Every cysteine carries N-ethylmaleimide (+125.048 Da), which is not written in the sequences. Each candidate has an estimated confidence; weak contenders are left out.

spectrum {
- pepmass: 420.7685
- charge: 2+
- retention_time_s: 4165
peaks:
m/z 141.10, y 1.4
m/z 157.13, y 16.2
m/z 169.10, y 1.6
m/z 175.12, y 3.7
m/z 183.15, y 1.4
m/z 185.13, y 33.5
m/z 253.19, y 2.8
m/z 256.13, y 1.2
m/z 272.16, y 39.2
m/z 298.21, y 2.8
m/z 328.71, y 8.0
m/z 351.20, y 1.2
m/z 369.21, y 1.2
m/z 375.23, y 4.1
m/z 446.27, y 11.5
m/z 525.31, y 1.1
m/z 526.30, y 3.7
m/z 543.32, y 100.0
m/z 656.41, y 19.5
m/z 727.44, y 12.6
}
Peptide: LALPASLR - 0.50; alternatively LALPASIR - 0.50
Leucine and isoleucine cannot be told apart here.
Precursor neutral mass: 839.522 Da
Peak assignments (first sequence): 141.10 int(PA-CO) | 157.13 a2 | 169.10 int(PA) | 175.12 y1 | 185.13 b2 | 256.13 int(PAS) | 272.16 y5^2 | 298.21 b3 | 328.71 y6^2 | 369.21 int(LPAS) | 375.23 y3 | 446.27 y4 | 525.31 y5-H2O | 526.30 y5-NH3 | 543.32 y5 | 656.41 y6 | 727.44 y7

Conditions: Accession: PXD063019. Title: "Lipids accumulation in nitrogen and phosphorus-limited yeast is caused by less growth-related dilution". Species in the dataset: Yarrowia lipolytica and Rhodotorula toruloides. Conditions of this sample: strain: IFO0880; material: cells; method: label-free data-dependent acquisition, Orbitrap Fusion Lumos. The protease here was trypsin. The peptide ions were fragmented by HCD.